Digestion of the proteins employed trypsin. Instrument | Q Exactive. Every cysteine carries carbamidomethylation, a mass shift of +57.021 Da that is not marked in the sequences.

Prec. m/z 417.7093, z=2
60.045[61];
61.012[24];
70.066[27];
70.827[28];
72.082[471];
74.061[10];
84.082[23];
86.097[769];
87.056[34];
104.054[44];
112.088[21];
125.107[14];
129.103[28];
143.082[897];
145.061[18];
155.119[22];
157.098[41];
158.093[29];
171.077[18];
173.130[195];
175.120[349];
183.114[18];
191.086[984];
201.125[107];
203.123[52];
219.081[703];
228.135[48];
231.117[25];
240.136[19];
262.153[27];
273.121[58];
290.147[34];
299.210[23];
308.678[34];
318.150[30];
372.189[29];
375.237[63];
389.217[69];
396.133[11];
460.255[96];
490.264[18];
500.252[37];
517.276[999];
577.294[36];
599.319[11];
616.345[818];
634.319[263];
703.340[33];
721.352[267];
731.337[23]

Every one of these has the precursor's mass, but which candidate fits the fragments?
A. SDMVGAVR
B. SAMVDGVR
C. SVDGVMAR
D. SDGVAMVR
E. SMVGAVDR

SMVGAVDR, candidate E. Matched b and y fragment ions: 1 for A, 1 for B, 1 for C, 1 for D and 9 for E.

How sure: secure
Explained peaks: 175.120 is y(1), 290.147 is y(2), 389.217 is y(3), 460.255 is y(4), 517.276 is y(5), 616.345 is y(6), 308.678 is y(6)++, 219.081 is b(2), 318.150 is b(3), 158.093 is y(1)-NH3, 273.121 is y(2)-NH3, 372.189 is y(3)-NH3, 500.252 is y(5)-NH3, 599.319 is y(6)-NH3, 60.045 is a(1), 191.086 is a(2), 129.103 is int. VG-CO, 157.098 is int. VG, 203.123 is int. MV-CO, 228.135 is int. VGA, 231.117 is int. MV, 72.082 is V immonium, 104.054 is M immonium, 112.088 is R-NH3 immonium